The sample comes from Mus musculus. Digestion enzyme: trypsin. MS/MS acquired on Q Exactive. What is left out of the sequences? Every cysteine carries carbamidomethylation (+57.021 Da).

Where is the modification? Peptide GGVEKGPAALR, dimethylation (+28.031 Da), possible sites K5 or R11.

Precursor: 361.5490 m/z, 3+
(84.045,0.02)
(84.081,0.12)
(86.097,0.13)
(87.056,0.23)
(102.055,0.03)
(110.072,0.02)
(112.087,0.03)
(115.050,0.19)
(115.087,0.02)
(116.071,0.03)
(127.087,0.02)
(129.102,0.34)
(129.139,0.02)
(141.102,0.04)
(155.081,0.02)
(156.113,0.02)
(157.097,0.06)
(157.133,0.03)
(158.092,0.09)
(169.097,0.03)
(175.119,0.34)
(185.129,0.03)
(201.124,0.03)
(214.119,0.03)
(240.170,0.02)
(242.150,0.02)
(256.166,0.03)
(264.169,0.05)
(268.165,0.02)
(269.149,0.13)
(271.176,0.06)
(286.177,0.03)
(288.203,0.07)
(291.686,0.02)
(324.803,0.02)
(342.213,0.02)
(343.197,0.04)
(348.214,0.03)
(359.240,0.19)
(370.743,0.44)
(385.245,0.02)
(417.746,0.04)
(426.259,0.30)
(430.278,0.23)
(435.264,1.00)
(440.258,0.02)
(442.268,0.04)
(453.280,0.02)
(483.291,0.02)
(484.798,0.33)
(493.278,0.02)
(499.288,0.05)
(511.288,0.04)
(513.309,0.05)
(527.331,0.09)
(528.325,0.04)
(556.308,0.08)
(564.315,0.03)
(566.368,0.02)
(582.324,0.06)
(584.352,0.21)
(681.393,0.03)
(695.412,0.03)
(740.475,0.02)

Checked against y1 at 175.119, y4 at 430.278 and y6 at 584.352: K5 fits, no fit for R11. It sits on K5: GGVEK[Dimethyl]GPAALR.

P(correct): 0.90
Assignments: y1 +R 175.12 | y2 +L 288.20 | y3 +A 359.24 | y4 +A 430.28 | y5 +P 527.33 | y5++ 264.17 | y6 +G 584.35 | y7 +K[Dimethyl] 740.48 | y7++ 370.74 | y8++ +E 435.26 | y9++ +V 484.80 | y10++ +G 513.31 | b2 +GG 115.05 | b3 +V 214.12 | b5 +EK[Dimethyl] 499.29 | b6 +G 556.31 | y1-NH3 158.09 | y2-NH3 271.18 | y3-NH3 342.21 | y8-H2O++ 426.26 | a2 87.06 | int GP-CO 127.09 | int GV-CO 129.10 | int PA-CO 141.10 | int GP 155.08 | int GV 157.10 | int AL-CO 157.13 | int PA 169.10 | int AL 185.13 | int AAL 256.17 | int EK[Dimethyl]-H2O 268.17 | int EK[Dimethyl] 286.18 | int EK[Dimethyl]G 343.20 | int VEK[Dimethyl] 385.25 | int GVEK[Dimethyl] 442.27 | immonium E-H2O 84.05 | immonium L/I 86.10 | immonium E 102.06 | immonium R-NH3 112.09